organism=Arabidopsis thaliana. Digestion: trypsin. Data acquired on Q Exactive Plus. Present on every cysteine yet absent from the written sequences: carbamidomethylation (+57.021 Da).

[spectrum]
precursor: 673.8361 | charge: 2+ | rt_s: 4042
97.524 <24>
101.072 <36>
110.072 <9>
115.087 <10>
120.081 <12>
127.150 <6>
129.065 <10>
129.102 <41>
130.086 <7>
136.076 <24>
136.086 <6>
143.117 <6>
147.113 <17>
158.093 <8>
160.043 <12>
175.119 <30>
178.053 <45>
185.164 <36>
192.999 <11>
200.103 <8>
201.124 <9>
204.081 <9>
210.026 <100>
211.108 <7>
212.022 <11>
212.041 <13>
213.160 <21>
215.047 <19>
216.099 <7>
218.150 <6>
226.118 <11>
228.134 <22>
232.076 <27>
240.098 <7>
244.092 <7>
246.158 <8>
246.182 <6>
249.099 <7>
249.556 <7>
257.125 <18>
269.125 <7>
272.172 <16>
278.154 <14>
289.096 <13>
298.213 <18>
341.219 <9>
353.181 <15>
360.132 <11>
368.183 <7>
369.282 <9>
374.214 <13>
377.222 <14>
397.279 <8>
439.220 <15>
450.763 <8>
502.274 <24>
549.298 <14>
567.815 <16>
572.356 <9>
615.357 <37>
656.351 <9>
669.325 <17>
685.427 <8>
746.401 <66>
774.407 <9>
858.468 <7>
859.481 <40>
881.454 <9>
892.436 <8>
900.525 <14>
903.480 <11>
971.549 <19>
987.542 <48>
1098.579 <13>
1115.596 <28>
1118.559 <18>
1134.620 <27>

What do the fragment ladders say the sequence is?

The uncharged mass of the precursor at m/z 673.8361 (2+) is 1345.658 Da.

Take water plus a proton (19.018) as the start and read the y series from the C-terminus:
y1 175.119: +156.101 = R
y2 246.158: +71.039 = A
y3 374.214: +128.056 = Q
y4 502.274: +128.060 = Q
y5 615.357: +113.083 = L/I
y6 746.401: +131.044 = M
y7 859.481: +113.080 = L/I
y8 987.542: +128.061 = Q
y9 1115.596: +128.054 = Q
End of the y ladder to MH+: 231.07 = possibly A + C(+57.02)

b-ion series, N-terminus onward, starting at 1.007 (a proton):
b2 232.076: +231.069 = possibly A + C(+57.02)
b3 360.132: +128.056 = Q

So far the sequence reads [231.069 Da]QQLMLQQAR, with masses in place of the unread parts. Any L could be I.

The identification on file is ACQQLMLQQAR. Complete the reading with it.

AC(cam) weighs 231.068, for the gap of 231.069.
Total: 1345.659 Da calculated, 1345.658 Da from the precursor.

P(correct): 0.99
Peaks accounted for: 175.119 y1; 246.158 y2; 374.214 y3; 502.274 y4; 615.357 y5; 746.401 y6; 859.481 y7; 987.542 y8; 1115.596 y9; 232.076 b2; 360.132 b3; 158.093 y1-NH3; 1098.579 y9-NH3; 204.081 a2; 101.072 immonium Q